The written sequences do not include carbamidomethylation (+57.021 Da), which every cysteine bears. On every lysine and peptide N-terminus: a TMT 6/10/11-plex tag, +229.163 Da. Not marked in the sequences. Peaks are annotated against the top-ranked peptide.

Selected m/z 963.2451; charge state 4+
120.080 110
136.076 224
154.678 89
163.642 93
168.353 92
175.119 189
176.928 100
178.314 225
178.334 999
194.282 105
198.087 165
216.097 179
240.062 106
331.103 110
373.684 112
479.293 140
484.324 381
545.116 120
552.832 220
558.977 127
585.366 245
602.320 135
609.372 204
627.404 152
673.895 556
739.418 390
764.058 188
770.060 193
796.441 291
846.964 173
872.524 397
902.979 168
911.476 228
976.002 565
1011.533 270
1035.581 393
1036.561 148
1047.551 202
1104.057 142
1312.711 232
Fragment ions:
F immonium: 120.080
Y immonium: 136.076
y1: 175.119
int. NT-H2O: 198.087
int. NT: 216.097
b5++: 479.293
y4: 484.324
b6++: 552.832
y5: 585.366
b7++: 609.372
b8++: 673.895
b9++: 739.418
b10++: 796.441
b11++: 846.964
y8: 872.524
b12-NH3++: 902.979
b12++: 911.476
b13++: 976.002
b14++: 1011.533
y9: 1035.581
b16++: 1104.057
y11: 1312.711
Leading candidate: GKNQAFIEMNTEEAANTMVNYYTSVTPVLR - almost certain
Modified residues: only the fixed ones
Precursor error: +0.8 ppm
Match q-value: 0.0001
Protein match: Polypyrimidine tract-binding protein 1 (PTBP1, P26599)
Neutral mass: 3848.951 Da
Order taken from the database: G1-A5, A15-N16, T17-V19, N20-Y21, T23-V25, P27-L29

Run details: The sample material stems from Homo sapiens. The study tests whether reduced nicotinamide mononucleotide (NMNH) raises NAD+ and NADH more strongly than NMN and how it affects glycolysis, the TCA cycle and cell growth. Proteomics of human cultured cells treated with NMNH or control used TMT sixplex labelling, so each run holds a mix of conditions, apparently split into HPLC fractions. The sample: material: cultured cells. Digestion enzyme: trypsin. Tandem mass spectra were obtained on Orbitrap Fusion Lumos by means of HCD fragmentation.